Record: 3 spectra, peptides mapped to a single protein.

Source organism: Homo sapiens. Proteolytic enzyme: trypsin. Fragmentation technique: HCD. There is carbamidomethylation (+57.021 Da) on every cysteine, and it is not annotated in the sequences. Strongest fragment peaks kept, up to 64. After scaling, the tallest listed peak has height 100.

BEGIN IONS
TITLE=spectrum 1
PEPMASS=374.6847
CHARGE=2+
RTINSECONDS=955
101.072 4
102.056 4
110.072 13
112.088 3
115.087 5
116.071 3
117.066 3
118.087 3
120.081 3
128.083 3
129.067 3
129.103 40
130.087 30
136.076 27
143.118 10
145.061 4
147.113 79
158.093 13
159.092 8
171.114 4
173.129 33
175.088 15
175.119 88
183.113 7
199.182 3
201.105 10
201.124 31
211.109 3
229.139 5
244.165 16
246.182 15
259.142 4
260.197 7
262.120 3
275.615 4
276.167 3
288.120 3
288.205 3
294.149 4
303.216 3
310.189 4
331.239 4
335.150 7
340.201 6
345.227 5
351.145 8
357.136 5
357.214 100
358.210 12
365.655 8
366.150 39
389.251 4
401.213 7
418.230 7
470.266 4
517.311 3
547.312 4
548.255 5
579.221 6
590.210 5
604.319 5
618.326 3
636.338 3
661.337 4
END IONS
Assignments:
147.11 → y1 +K
244.17 → y2 +P
418.23 → y4 +SS
661.34 → y6 +GW
145.06 → b2 +SG
129.10 → y1-H2O
130.09 → y1-NH3
201.11 → y4-NH3(2+)
294.15 → y5-NH3(2+)
117.07 → a2
159.09 → W immonium
Likeliest peptide: SGWSSPK
Probability: 0.98

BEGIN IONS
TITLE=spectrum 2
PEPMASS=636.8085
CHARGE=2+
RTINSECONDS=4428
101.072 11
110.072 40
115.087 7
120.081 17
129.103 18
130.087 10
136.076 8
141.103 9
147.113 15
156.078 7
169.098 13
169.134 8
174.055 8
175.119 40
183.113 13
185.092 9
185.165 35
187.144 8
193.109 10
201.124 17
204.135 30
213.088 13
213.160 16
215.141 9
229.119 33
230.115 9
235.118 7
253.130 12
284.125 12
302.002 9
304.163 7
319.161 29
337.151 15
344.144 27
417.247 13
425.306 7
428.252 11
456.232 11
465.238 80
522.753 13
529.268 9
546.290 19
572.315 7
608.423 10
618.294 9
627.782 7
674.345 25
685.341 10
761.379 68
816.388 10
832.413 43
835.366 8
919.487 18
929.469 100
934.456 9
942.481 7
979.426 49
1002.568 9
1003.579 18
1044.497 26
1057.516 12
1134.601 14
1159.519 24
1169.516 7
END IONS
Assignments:
175.12 → y1 +R
304.16 → y2 +E
417.25 → y3 +I
546.29 → y4 +E
674.35 → y5 +Q
761.38 → y6 +S
832.41 → y7 +A
929.47 → y8 +P
465.24 → y8(2+)
1044.50 → y9 +D
522.75 → y9(2+)
1159.52 → y10 +D
229.12 → b2 +LD
344.14 → b3 +D
529.27 → y4-NH3
456.23 → y8-H2O(2+)
201.12 → a2
141.10 → internal PA-CO
169.10 → internal PA
185.09 → internal DP-CO
213.09 → internal DP
284.13 → internal DPA
101.07 → Q immonium
Likeliest peptide: LDDPASQEIER
Probability: 0.99

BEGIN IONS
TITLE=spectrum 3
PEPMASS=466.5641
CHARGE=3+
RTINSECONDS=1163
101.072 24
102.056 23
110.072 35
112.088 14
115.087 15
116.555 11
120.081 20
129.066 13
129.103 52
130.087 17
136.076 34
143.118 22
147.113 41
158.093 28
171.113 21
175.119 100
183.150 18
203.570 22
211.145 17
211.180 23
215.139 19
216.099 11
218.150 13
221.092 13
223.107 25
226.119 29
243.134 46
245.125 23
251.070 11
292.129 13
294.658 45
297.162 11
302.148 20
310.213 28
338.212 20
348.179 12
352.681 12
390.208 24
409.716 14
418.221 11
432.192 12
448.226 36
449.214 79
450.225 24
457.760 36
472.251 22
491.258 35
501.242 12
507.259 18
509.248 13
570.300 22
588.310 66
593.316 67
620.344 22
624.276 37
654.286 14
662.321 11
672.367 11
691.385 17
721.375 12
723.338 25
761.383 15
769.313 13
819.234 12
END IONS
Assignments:
175.12 → y1 +R
390.21 → y3 +SQ
491.26 → y4 +T
588.31 → y5 +P
294.66 → y5(2+)
509.25 → b5
624.28 → b6 +D
723.34 → b7 +V
158.09 → y1-NH3
570.30 → y5-H2O
245.13 → a3
101.07 → Q immonium
110.07 → H immonium
112.09 → R-NH3 immonium
Likeliest peptide: SGQHVDVSPTSQR
Probability: 0.99

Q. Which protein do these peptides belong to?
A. Aconitate hydratase, mitochondrial (ACO2, Q99798).

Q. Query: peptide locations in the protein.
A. LDDPASQEIER (74-84), SGWSSPK (239-245), SGQHVDVSPTSQR (552-564).

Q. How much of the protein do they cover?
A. Of 780 residues, they cover 31 (4%).